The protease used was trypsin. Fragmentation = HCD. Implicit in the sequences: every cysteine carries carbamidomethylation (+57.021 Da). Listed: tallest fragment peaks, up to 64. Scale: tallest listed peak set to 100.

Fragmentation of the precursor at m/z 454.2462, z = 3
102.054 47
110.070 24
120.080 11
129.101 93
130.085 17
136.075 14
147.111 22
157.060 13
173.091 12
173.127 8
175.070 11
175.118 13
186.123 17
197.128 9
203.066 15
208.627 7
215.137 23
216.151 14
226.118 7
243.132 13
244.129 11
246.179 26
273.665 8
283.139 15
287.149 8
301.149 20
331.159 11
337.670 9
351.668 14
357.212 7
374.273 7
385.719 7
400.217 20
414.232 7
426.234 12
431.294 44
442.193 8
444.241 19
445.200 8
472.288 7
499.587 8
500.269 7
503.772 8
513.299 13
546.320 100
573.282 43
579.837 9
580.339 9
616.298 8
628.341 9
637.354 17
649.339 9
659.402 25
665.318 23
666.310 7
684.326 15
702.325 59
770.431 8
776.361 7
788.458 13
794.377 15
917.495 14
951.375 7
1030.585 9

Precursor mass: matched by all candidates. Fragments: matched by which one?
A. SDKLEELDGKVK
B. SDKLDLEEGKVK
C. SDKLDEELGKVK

Candidate A: SDKLEELDGKVK.

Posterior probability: 99%
Peak labels: 147.111 = y1 | 246.179 = y2 | 374.273 = y3 | 431.294 = y4 | 216.151 = y4(2+) | 546.320 = y5 | 273.665 = y5(2+) | 659.402 = y6 | 788.458 = y7 | 917.495 = y8 | 1030.585 = y9 | 579.837 = y10(2+) | 637.354 = y11(2+) | 203.066 = b2 | 331.159 = b3 | 444.241 = b4 | 573.282 = b5 | 287.149 = b5(2+) | 702.325 = b6 | 351.668 = b6(2+) | 129.101 = y1-H2O | 130.085 = y1-NH3 | 770.431 = y7-H2O | 385.719 = y7-H2O(2+) | 628.341 = y11-H2O(2+) | 426.234 = b4-H2O | 684.326 = b6-H2O | 175.070 = a2 | 186.123 = int(GK) | 215.137 = int(LE-CO) | 243.132 = int(LE) | 244.129 = int(DK) | 301.149 = int(DGK) | 357.212 = int(DKL) | 400.217 = int(DGKV) | 414.232 = int(LDGK) | 500.269 = int(KLEE) | 102.054 = E immonium | 580.339 = y10(2+) isotope